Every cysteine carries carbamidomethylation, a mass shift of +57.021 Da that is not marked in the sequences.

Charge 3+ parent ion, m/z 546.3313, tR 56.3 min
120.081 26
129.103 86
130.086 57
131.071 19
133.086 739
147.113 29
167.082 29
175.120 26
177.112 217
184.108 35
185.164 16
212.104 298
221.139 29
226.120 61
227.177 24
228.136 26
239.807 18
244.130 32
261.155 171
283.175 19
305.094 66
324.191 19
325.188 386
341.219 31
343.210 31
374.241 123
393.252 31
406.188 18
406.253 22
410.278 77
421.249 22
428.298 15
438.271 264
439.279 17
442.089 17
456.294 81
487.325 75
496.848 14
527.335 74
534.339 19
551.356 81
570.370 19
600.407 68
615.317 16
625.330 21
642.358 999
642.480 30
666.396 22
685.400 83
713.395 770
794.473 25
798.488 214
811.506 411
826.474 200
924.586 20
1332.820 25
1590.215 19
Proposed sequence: RSVLADALPNLLINK
Confidence: secure
Molecular formula: C73H129N21O21; Calculated mass: 1635.9672 Da; Error: +3.0 ppm; Intensity explained: 74%; From protein: NAD-specific glutamate dehydrogenase (SMACR_01896, A0A8S8ZTD9); Taxon: Sordaria macrospora; Measured neutral mass: 1635.972 Da
Explained peaks: 129.103 = y1-H2O; 130.086 = y1-NH3; 147.113 = y1; 184.108 = int PN-CO; 212.104 = int PN; 227.177 = int LL; 228.136 = int NL; 244.130 = y2-NH3; 261.155 = y2; 325.188 = int LPN; 341.219 = int NLL; 343.210 = b3; 374.241 = y3; 406.253 = y7^2; 428.298 = a4; 438.271 = int LPNL; 456.294 = b4; 487.325 = y4; 527.335 = b5; 551.356 = int PNLLI; 600.407 = y5; 625.330 = b6-NH3; 642.358 = b6; 685.400 = a7; 713.395 = b7; 794.473 = y7-NH3; 798.488 = a8; 811.506 = y7; 826.474 = b8; 924.586 = y8

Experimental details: organism=Sordaria macrospora. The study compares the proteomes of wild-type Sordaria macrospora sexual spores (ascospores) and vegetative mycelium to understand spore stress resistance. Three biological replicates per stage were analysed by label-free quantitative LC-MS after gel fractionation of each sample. The sample: genotype: wild type; medium: SWG medium. Proteolysis was carried out with trypsin. Acquired on Q Exactive HF with HCD.